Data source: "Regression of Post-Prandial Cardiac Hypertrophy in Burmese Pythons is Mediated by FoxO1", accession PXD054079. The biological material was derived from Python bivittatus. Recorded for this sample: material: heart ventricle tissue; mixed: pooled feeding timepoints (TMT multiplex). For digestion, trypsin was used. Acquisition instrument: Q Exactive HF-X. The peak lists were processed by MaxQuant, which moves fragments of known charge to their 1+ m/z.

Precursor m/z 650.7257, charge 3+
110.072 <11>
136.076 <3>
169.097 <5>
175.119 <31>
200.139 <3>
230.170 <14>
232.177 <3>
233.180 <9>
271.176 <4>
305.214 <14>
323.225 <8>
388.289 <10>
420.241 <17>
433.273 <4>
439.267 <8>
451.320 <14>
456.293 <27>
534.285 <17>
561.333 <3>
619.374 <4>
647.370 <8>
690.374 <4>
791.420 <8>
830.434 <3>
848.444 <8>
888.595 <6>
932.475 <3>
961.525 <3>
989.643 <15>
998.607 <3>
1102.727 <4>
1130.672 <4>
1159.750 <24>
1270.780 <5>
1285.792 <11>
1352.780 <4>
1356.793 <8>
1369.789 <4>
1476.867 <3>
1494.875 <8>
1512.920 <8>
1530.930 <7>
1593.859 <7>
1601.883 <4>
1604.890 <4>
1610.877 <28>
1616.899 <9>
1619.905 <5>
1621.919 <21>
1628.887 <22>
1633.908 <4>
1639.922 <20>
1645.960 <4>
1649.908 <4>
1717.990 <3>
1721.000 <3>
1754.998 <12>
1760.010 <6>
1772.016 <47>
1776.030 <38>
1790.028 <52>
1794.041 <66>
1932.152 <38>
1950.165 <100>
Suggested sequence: (+304.21)-DNLLK(+304.21)EQVNLR [35%]
Observed mass: 1949.155 Da
Marked peaks: 175.119 is y1, 1530.930 is y10, 420.241 is b1, 534.285 is b2, 647.370 is b3, 271.176 is y2-NH3, 1285.792 is y8-H2O, 1512.920 is y10-H2O, 619.374 is a3, 1950.165 is prec, 305.214 is cleaved tag